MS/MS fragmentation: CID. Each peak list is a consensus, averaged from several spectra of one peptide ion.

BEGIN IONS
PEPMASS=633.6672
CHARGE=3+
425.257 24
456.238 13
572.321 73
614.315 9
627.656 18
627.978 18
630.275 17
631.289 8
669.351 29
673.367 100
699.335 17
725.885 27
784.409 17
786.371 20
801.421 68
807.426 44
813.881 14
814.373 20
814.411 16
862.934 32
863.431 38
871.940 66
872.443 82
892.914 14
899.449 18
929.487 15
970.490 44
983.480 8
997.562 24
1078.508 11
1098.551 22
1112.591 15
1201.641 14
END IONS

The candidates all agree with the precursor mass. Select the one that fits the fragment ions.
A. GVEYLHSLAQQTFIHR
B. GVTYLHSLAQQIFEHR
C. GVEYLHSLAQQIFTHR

A: GVEYLHSLAQQTFIHR.

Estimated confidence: almost certain
Annotated peaks:
425.257,y3
456.238,y7-H2O++
572.321,y4
627.656,parent-H2O+++
627.978,parent-NH3+++
669.351,y11++
673.367,y5
699.335,b6
725.885,y12++
784.409,y6-NH3
786.371,b7
801.421,y6
807.426,y13++
862.934,b15++
863.431,y14-NH3++
871.940,y14++
872.443,y14++ iso1
899.449,b8
929.487,y7
970.490,b9
983.480,y8-NH3
1098.551,b10